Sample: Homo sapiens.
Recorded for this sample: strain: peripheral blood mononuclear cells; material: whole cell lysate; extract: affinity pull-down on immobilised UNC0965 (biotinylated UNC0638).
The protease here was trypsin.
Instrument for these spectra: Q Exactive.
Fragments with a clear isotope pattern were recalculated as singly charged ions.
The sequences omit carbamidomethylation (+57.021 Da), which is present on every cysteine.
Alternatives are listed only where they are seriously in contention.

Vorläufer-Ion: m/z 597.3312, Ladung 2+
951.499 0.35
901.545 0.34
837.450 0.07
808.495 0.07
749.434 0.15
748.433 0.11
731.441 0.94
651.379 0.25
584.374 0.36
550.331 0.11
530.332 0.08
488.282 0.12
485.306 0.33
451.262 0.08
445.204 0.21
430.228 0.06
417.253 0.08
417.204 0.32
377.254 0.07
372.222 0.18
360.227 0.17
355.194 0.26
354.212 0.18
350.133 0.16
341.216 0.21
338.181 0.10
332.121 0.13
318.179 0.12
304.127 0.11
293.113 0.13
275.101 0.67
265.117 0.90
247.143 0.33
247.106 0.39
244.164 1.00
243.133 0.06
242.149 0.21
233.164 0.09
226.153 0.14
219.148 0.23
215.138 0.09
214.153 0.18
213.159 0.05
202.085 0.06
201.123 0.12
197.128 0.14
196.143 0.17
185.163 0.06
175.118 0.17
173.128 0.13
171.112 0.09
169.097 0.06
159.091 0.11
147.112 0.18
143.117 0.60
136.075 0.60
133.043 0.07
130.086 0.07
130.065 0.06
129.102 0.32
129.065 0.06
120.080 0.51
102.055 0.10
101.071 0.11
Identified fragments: {"y_1 +K": 147.112, "y_2 +P": 244.164, "y_3 +Q": 372.222, "y_4 +L": 485.306, "y_5 +V": 584.374, "y_6 +F": 731.441, "y_8 +GI": 901.545, "b_2 +EY": 293.113, "b_3 +G": 350.133, "y_1-H2O": 129.102, "y_1-NH3": 130.086, "y_2-H2O": 226.153, "y_3-H2O": 354.212, "y_3-NH3": 355.194, "b_2-H2O": 275.101, "b_3-H2O": 332.121, "b_4-H2O": 445.204, "a_1": 102.055, "a_2": 265.117, "internal-GI-CO": 143.117, "internal-GI": 171.112, "internal-VL-CO": 185.163, "internal-VL": 213.159, "internal-LQ-CO": 214.153, "internal-FV-CO": 219.148, "internal-LQ": 242.149, "internal-FV": 247.143, "internal-GIF": 318.179, "internal-VLQ": 341.216, "internal-IFV": 360.227, "internal-FVLQ": 488.282, "imm Q": 101.071, "imm F": 120.080, "imm Y": 136.075}
Leading candidate: EYGIFVLQPK
Estimated confidence: secure, 99%
Modifications: none
Molecular formula: C58H88N12O15
Calculated mass: 1192.6492 Da
Error: -1.1 ppm
Share of listed intensity explained: 73%
Bonds covered: 8 of 9
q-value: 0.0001
Source protein: Telomerase protein component 1 (TEP1, Q99973)
Protein positions: 2422-2431
Neutral mass: 1192.648 Da